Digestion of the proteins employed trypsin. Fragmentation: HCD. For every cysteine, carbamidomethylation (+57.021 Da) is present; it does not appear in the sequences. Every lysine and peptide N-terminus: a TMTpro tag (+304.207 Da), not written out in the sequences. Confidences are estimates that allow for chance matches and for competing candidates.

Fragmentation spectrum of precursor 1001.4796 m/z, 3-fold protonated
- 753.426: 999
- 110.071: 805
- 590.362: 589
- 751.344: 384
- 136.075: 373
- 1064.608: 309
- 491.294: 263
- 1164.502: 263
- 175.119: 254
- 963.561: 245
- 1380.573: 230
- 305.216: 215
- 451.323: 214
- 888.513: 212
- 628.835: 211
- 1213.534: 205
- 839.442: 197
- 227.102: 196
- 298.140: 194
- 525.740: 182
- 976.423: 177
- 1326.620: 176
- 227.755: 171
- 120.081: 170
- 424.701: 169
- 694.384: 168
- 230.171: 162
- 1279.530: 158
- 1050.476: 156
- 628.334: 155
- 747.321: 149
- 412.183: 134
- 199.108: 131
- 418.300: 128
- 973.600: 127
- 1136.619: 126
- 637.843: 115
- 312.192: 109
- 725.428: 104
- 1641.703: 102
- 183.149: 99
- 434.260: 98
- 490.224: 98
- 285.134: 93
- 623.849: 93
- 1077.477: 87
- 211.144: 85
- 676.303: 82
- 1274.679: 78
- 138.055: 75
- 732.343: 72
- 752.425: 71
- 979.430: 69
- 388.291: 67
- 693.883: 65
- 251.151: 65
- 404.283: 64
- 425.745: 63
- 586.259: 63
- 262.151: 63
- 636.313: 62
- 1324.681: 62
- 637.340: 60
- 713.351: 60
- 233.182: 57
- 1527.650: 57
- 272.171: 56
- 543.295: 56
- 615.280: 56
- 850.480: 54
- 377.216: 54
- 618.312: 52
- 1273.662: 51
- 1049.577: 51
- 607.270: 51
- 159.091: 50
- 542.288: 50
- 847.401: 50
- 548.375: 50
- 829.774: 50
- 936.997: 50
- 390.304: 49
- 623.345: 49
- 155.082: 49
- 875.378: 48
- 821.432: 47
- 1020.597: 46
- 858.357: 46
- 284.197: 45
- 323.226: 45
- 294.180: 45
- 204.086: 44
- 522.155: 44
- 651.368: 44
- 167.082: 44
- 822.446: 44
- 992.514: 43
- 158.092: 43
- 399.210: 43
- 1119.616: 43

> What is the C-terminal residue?
Arginine, symbol R.

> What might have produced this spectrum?
WVYPLTPEANFTDSTTQSCTHSR (confidence 99%)

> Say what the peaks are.
175.119 = y1 +R, 262.151 = y2 +S, 399.210 = y3 +H, 747.321 = y6 +SCT, 875.378 = y7 +Q, 976.423 = y8 +T, 1077.477 = y9 +T, 1164.502 = y10 +S, 1279.530 = y11 +D, 1380.573 = y12 +T, 1527.650 = y13 +F, 1641.703 = y14 +N, 491.294 = b1 +W, 590.362 = b2 +V, 753.426 = b3 +Y, 850.480 = b4 +P, 963.561 = b5 +L, 1064.608 = b6 +T, 158.092 = y1-NH3, 858.357 = y7-NH3, 725.428 = a3, 183.149 = int. PL-CO, 199.108 = int. TP, 211.144 = int. PL, 227.102 = int. PE, 294.180 = int. PLT-H2O, 298.140 = int. PEA, 312.192 = int. PLT, 412.183 = int. PEAN, 110.071 = imm H, 120.081 = imm F, 136.075 = imm Y, 159.091 = imm W, 305.216 = intact tag